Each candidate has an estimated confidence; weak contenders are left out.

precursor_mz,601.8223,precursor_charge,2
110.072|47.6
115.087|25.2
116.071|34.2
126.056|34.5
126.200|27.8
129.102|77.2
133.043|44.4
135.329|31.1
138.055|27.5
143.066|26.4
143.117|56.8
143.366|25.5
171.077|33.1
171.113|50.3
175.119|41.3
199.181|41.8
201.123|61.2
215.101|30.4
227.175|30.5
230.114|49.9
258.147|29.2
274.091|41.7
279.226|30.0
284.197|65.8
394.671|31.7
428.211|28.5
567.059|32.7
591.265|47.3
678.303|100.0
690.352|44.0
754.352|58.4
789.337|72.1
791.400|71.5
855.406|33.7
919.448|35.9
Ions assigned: 678.303 (y7), 919.448 (y9), 171.113 (b2), 284.197 (b3), 129.102 (y1-H2O), 789.337 (y8-NH3), 143.117 (a2)
Best match: GIIIQSGNDASK (90%)
Precursor error: -0.2 ppm
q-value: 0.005
From protein: serine-type D-Ala-D-Ala carboxypeptidase (L292_2052, S7Y6T9)
Organism: Acinetobacter junii
Measured neutral mass: 1201.630 Da
Order not fixed by the main ion series: G1-I2, I4-Q5, S6-K12

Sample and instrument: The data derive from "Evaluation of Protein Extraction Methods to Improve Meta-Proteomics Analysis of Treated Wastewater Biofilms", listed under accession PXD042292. Cleavage enzyme: trypsin. Mass spectrometer: Q Exactive HF.